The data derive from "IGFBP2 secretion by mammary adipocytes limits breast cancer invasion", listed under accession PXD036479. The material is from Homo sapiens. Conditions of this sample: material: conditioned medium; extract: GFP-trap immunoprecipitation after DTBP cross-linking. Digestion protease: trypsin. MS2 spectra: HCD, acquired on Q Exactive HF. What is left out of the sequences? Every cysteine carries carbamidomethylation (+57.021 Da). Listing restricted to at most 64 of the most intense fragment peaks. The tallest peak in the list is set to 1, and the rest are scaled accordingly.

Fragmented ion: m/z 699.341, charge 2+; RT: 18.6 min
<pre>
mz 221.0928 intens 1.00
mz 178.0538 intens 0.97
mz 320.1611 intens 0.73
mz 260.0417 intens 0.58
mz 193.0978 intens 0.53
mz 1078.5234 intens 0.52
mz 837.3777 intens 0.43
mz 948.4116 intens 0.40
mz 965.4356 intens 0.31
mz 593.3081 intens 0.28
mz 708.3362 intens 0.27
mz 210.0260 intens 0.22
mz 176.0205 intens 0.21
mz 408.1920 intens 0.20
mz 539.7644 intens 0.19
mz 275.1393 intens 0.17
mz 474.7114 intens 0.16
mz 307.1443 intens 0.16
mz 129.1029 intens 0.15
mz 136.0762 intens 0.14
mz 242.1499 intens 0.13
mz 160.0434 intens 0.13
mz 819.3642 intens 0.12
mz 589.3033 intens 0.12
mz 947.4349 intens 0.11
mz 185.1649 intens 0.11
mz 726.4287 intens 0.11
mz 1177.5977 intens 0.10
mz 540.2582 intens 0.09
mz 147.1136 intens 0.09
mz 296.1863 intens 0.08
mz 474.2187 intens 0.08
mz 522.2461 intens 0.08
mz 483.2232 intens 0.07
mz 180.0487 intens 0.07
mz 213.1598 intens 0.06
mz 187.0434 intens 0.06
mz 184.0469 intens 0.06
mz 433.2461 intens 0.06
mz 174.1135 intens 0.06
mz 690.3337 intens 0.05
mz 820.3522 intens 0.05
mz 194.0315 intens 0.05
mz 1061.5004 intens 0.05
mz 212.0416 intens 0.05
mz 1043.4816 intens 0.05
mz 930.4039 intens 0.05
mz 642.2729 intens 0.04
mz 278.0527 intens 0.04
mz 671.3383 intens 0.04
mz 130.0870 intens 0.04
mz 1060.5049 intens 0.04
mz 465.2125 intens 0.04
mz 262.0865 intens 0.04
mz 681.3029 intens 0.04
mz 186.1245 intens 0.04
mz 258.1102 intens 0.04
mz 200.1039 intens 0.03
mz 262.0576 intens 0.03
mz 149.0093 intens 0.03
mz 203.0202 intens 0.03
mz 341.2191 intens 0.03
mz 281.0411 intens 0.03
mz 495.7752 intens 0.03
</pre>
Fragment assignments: 147.1136 (y1 +K), 307.1443 (y2 +C), 408.1920 (y3 +T), 593.3081 (y5 +GK), 708.3362 (y6 +D), 837.3777 (y7 +E), 965.4356 (y8 +Q), 483.2232 (y8++), 1078.5234 (y9 +L), 539.7644 (y9++), 1177.5977 (y10 +V), 589.3033 (y10++), 221.0928 (b2 +GY), 320.1611 (b3 +V), 433.2461 (b4 +L), 129.1029 (y1-H2O), 130.0870 (y1-NH3), 819.3642 (y7-H2O), 820.3522 (y7-NH3), 947.4349 (y8-H2O), 948.4116 (y8-NH3), 474.2187 (y8-H2O++), 474.7114 (y8-NH3++), 1060.5049 (y9-H2O), 1061.5004 (y9-NH3), 193.0978 (a2), 185.1649 (internal-VL-CO), 186.1245 (internal-GK), 213.1598 (internal-VL), 242.1499 (internal-LQ), 258.1102 (internal-QE), 262.0865 (internal-TC), 341.2191 (internal-VLQ), 136.0762 (immonium Y)
Proposed peptides:
1. GYVLQEDGKTCK (0.99)
Modified residues: only the fixed ones | Elemental formula: C59H96N16O21S | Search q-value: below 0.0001 | From protein: Fibrillin-2 (FBN2, P35556) | Stretches of unproven order: G1-Y2, G8-K9